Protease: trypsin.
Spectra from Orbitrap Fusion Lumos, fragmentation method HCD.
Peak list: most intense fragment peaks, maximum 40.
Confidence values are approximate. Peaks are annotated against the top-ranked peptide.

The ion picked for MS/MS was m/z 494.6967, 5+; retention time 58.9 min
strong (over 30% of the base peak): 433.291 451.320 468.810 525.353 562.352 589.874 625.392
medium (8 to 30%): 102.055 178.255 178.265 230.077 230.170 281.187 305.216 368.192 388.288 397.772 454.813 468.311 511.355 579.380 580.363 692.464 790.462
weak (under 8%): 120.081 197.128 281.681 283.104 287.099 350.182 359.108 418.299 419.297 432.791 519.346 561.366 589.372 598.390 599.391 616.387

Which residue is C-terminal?
Lysine (K).

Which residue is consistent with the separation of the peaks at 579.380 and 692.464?
The difference is 113.084, which corresponds to leucine or isoleucine (L/I), residue mass 113.084.

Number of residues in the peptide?
It has 15 residues.

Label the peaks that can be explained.
E immonium at 102.055; ND internal at 230.077; y2-NH3^2 at 281.681; NDG internal at 287.099; tag ion at 305.216; b2^2 at 397.772; b3^2 at 433.291; y1 at 451.320; b4^2 at 468.810; b5^2 at 525.353; y2-H2O at 561.366; y2-NH3 at 562.352; y2 at 579.380; b6^2 at 589.874; b7-H2O^2 at 616.387; b7^2 at 625.392; y3 at 692.464

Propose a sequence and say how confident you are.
{"(tmtpro)-K(tmtpro)GAAIEALNDGELQK(tmtpro)": 0.99}

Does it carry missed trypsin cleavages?
1, after K1.

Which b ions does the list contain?
b2, b3, b4, b5, b6 and b7.

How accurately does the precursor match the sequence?
With a calculated m/z of 494.6957, the error comes to +2.1 ppm.

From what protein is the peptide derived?
Hsc70-interacting protein (St13, Q99L47), residues 117 to 131.